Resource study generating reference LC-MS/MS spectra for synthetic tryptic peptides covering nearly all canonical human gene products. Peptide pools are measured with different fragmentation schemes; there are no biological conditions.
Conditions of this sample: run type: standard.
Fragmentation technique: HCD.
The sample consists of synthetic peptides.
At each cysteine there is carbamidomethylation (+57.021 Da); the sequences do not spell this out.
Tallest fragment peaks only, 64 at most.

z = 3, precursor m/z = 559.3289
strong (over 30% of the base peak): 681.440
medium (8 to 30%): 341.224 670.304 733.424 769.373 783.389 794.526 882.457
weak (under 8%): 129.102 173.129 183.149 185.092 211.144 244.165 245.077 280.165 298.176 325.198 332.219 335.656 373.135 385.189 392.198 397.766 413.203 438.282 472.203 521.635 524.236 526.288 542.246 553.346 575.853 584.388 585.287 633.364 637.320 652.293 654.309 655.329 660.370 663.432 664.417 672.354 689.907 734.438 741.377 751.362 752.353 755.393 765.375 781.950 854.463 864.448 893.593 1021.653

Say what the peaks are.
244.165 y2; 584.388 y5; 681.440 y6; 341.224 y6++; 794.526 y7; 397.766 y7++; 893.593 y8; 1021.653 y9; 575.853 y10++; 633.364 y11++; 689.907 y12++; 733.424 y13++; 781.950 y14++; 521.635 y14+++; 211.144 b2; 298.176 b3; 526.288 b5; 655.329 b6; 783.389 b7; 882.457 b8; 660.370 b12++; 129.102 y1-H2O; 664.417 y6-NH3; 280.165 b3-H2O; 637.320 b6-H2O; 765.375 b7-H2O; 864.448 b8-H2O; 183.149 a2; 755.393 a7; 854.463 a8; 185.092 int. PS; 245.077 int. DE; 325.198 int. PAR; 373.135 int. DEQ; 413.203 int. PSLD; 438.282 int. IPAR; 472.203 int. DEQV; 542.246 int. PSLDE; 670.304 int. PSLDEQ

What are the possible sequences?
- LPSLDEQVIPARLPK 99%